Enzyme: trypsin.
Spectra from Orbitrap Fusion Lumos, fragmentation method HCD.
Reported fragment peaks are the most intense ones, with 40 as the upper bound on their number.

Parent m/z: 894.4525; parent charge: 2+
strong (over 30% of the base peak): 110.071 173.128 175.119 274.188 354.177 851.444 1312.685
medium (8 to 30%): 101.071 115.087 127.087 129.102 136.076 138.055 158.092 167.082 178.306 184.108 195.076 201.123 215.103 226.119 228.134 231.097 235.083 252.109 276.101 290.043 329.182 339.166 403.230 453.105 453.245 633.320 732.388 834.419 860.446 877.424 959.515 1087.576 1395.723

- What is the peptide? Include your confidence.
  TVQM(ox)PQQVQVTEEVR - 0.99

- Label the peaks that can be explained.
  {"101.071": "imm Q", "158.092": "y1-NH3", "173.128": "a2", "175.119": "y1", "201.123": "b2", "226.119": "internal PQ", "228.134": "internal VQ", "231.097": "internal TE", "274.188": "y2", "276.101": "internal QM(ox)", "329.182": "b3", "354.177": "internal PQQ", "403.230": "y3", "453.245": "internal PQQV", "633.320": "y5", "732.388": "y6", "860.446": "y7", "959.515": "y8", "1087.576": "y9", "1312.685": "y11", "1395.723": "y12-CH4SO"}

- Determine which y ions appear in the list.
  y1, y2, y3, y5, y6, y7, y8, y9 and y11.